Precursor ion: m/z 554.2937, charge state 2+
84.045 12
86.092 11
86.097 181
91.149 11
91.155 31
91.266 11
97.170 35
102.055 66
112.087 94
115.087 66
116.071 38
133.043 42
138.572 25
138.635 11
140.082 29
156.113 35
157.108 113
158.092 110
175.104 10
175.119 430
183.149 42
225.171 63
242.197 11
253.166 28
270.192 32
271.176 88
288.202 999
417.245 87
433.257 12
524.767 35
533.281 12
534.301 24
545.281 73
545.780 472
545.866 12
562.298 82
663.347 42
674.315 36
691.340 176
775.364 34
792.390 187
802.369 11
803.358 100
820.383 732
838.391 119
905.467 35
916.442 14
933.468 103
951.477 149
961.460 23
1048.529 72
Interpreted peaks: 175.119 y1; 288.202 y2; 417.245 y3; 838.391 y6; 951.477 y7; 270.192 b2; 433.257 b3; 562.298 b4; 691.340 b5; 820.383 b6; 933.468 b7; 157.108 y1-H2O; 158.092 y1-NH3; 271.176 y2-NH3; 253.166 b2-NH3; 674.315 b5-NH3; 802.369 b6-H2O; 803.358 b6-NH3; 916.442 b7-NH3; 242.197 a2; 534.301 a4; 663.347 a5; 792.390 a6; 905.467 a7; 545.780 prec-NH3²⁺; 84.045 immonium E-H2O; 86.097 immonium L/I; 102.055 immonium E; 112.087 immonium R-NH3
First choice: RLYEEEIR
Assignment confidence: 99%
Chemical formula: C48H78N14O16
Precursor error: +0.7 ppm
Explained intensity: 86%
Observed mass: 1106.573 Da
Order not shown by the fragments: none

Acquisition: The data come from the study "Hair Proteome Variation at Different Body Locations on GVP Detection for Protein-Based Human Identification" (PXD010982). The specimen is from Homo sapiens. Conditions of this sample: material: hair. The peptides come from proteins digested with trypsin. MS/MS on Q Exactive, fragmentation by HCD.